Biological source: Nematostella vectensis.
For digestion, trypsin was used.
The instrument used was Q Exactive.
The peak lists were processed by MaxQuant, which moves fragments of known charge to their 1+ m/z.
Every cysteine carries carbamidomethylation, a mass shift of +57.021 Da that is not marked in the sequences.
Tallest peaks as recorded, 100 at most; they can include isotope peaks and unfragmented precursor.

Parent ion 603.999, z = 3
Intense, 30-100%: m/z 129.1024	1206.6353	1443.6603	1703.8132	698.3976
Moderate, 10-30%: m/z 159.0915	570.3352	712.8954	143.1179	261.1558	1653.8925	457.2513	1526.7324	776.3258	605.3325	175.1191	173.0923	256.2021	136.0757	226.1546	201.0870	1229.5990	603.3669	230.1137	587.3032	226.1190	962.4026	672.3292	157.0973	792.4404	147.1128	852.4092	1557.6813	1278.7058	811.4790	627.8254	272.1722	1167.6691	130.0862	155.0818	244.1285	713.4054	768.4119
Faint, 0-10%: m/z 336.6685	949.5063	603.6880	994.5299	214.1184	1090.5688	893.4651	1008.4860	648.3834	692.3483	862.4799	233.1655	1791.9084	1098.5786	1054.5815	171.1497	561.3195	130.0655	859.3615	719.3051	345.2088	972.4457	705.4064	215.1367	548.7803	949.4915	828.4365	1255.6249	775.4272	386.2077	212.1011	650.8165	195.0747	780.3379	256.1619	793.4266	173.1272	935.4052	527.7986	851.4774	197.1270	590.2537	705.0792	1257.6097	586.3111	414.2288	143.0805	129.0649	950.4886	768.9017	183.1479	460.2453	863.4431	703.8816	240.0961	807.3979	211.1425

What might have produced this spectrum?
GVTQEQIDKIQIANPR, probability 99%

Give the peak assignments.
129.1024 (a2) | 157.0973 (b2) | 175.1191 (y1) | 272.1722 (y2) | 386.2077 (b4) | 457.2513 (y4) | 527.7986 (y9++) | 570.3352 (y5) | 648.3834 (y11++) | 698.3976 (y6) | 703.8816 (b13-H2O++) | 712.8954 (b13++) | 768.4119 (y13-NH3++) | 811.4790 (y7) | 1167.6691 (y10) | 1278.7058 (y11-NH3) | 1653.8925 (y14)

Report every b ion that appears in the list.
b2, b4 and b13.

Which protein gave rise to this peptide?
Phosphotriesterase-related protein (v1g177083, A7RFA1), residues 329 to 344.

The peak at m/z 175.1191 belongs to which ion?
The m/z 175.1191 peak is y1, meaning the last residue (R), charge 1+.